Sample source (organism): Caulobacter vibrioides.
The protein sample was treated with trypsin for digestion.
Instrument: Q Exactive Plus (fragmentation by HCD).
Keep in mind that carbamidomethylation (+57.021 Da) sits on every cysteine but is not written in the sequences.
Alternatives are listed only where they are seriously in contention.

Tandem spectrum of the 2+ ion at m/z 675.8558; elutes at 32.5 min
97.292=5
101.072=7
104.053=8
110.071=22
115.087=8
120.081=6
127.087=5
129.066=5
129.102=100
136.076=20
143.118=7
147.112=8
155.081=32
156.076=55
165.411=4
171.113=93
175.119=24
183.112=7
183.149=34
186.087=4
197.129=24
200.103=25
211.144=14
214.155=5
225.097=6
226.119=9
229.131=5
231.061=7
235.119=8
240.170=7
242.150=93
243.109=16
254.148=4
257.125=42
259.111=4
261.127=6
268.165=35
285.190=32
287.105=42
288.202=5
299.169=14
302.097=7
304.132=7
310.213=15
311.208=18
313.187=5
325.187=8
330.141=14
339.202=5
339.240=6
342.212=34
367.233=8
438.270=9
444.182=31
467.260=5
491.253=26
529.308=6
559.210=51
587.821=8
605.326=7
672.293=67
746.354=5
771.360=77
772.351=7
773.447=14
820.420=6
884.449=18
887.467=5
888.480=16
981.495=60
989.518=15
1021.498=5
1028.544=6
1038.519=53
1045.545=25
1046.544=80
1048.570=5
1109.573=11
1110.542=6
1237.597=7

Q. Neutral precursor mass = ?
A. The value is 1349.697 Da, the product of (m/z − 1.00728) and 2.

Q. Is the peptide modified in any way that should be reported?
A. None to report.

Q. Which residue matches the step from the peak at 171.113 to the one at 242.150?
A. Here the gap is 71.037, a match for alanine (A) with its residue mass of 71.037.

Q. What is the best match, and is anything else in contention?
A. IGAAGPIVIDNSSH (0.99)

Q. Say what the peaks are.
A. y1 (156.076), y2 (243.109), y3 (330.141), y4 (444.182), y5 (559.210), y6 (672.293), y7 (771.360), y8 (884.449), y9 (981.495), y9 2+ (491.253), y10 (1038.519), b2 (171.113), b3 (242.150), b4 (313.187), b6 (467.260), y2-H2O (225.097), y10-NH3 (1021.498), a2 (143.118), a3 (214.155), a4 (285.190), GA-CO internal (101.072), GP-CO internal (127.087), GA internal (129.066), GP internal (155.081), PI-CO internal (183.149), GAA internal (200.103), PI internal (211.144), AGP internal (226.119), GAAG internal (257.125), GPI internal (268.165), PIV internal (310.213), AGPI internal (339.202), GPIV internal (367.233), immonium H (110.071)